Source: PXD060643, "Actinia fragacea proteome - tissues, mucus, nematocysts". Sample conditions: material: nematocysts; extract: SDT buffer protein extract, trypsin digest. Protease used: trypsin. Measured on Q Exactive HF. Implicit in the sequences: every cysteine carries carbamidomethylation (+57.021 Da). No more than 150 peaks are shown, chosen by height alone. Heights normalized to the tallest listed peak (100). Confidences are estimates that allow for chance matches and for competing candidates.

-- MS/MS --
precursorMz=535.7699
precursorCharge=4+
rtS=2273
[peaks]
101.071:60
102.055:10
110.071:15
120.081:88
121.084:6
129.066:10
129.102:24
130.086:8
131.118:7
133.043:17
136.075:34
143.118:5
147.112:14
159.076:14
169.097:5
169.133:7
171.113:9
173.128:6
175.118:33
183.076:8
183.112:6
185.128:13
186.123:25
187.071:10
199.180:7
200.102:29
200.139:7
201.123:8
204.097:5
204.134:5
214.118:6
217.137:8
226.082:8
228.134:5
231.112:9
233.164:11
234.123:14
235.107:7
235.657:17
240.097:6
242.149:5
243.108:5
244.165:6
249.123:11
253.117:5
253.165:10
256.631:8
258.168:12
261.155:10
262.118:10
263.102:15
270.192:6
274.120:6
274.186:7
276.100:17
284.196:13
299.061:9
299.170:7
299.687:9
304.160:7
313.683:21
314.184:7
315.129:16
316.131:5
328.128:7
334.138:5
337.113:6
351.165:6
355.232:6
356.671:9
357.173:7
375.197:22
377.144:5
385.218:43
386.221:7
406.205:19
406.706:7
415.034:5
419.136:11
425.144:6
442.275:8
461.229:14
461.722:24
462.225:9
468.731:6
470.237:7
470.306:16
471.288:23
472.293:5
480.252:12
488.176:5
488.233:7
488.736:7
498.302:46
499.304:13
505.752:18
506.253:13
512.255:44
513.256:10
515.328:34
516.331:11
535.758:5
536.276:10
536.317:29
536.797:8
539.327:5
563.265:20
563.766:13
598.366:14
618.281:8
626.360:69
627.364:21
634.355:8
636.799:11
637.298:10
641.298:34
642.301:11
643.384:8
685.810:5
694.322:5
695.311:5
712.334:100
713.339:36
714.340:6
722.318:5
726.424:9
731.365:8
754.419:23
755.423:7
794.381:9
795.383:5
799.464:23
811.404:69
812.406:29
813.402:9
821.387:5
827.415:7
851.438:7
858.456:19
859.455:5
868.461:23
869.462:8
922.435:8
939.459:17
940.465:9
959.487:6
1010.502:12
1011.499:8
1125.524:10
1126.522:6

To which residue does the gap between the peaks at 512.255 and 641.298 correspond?
With a residue mass of 129.043, glutamate (E) matches the gap of 129.043.

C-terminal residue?
Arginine, written R.

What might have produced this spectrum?
1. LRDLQQNFDAQVAEHAER (confident)

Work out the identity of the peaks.
101.071 (Q immonium), 102.055 (E immonium), 110.071 (H immonium), 120.081 (F immonium), 121.084 (F immonium M+1), 143.118 (int. VA-CO), 159.076 (int. DA-CO), 171.113 (int. VA), 175.118 (y1), 187.071 (int. DA), 200.102 (int. AQ), 200.139 (int. QV-CO), 228.134 (int. QV), 234.123 (int. NF-CO), 235.107 (int. FD-CO), 242.149 (int. LQ), 243.108 (int. QN), 253.165 (b2-NH3), 256.631 (y4++), 262.118 (int. NF), 263.102 (int. FD), 270.192 (b2), 299.170 (int. AQV), 304.160 (y2), 313.683 (b5++), 314.184 (b5++ M+1), 315.129 (int. DAQ), 316.131 (int. DAQ M+1), 334.138 (int. FDA), 356.671 (y6++), 357.173 (int. DLQ), 375.197 (y3), 377.144 (int. NFD), 385.218 (b3), 386.221 (b3 M+1), 406.205 (y7++), 406.706 (y7++ M+1), 461.229 (y8-H2O++), 461.722 (y8-NH3++), 462.225 (y8-NH3++ M+1), 470.237 (y8++), 470.306 (a4), 498.302 (b4), 499.304 (b4 M+1), 505.752 (y9++), 506.253 (y9++ M+1), 512.255 (y4), 513.256 (y4 M+1), 563.265 (y10++), 563.766 (y10++ M+1), 598.366 (a5), 626.360 (b5), 627.364 (b5 M+1), 636.799 (y11++), 637.298 (y11++ M+1), 641.298 (y5), 642.301 (y5 M+1), 694.322 (y6-H2O), 695.311 (y6-NH3), 712.334 (y6), 713.339 (y6 M+1), 714.340 (y6 M+2), 726.424 (a6), 754.419 (b6), 755.423 (b6 M+1), 794.381 (y7-NH3), 795.383 (y7-NH3 M+1), 811.404 (y7), 812.406 (y7 M+1), 851.438 (b7-NH3), 868.461 (b7), 869.462 (b7 M+1), 922.435 (y8-NH3), 939.459 (y8), 940.465 (y8 M+1), 1010.502 (y9), 1011.499 (y9 M+1), 1125.524 (y10), 1126.522 (y10 M+1)

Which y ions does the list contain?
y1, y2, y3, y4, y5, y6, y7, y8, y9, y10 and y11.

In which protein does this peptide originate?
Major antigen-like (LOC116302485, A0A6P8ILG1, Actinia tenebrosa), residues 2276 to 2293.